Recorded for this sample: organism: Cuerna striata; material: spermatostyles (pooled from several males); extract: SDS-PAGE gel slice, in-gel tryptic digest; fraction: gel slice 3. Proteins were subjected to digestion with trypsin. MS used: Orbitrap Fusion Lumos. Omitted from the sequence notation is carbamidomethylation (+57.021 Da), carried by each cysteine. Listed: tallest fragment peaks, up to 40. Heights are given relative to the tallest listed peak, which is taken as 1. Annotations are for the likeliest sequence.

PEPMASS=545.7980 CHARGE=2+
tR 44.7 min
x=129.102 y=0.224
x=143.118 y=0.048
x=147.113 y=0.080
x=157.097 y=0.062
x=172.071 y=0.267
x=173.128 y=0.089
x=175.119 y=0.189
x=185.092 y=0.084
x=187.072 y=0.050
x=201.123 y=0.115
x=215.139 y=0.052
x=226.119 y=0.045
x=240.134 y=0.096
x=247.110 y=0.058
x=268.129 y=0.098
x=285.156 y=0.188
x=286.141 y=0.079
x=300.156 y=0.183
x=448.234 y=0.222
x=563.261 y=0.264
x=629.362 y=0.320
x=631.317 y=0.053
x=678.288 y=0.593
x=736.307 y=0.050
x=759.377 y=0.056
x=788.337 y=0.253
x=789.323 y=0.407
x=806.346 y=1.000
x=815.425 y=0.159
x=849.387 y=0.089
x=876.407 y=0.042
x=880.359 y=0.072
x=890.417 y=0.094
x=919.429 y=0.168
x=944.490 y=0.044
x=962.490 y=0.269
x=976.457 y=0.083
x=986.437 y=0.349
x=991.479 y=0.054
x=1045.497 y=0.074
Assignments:
* 147.113 = y1 +K
* 629.362 = y7
* 815.425 = y9 +GE
* 962.490 = y10 +F
* 944.490 = b10
* 129.102 = y1-H2O
Peptide: KFGEPGGLGTK
Posterior probability: 90%
Modified residues: none
Formula: C49H79N13O15
Error: -0.4 ppm
Probable second peptide in the scan: NGLQDDCLR, 2+, precursor 545.75. Ions: b2 172.071, y1 175.119, b3 285.156, y3 448.234, y4 563.261, y5 678.288, y6 806.346, y7 919.429, y8 976.457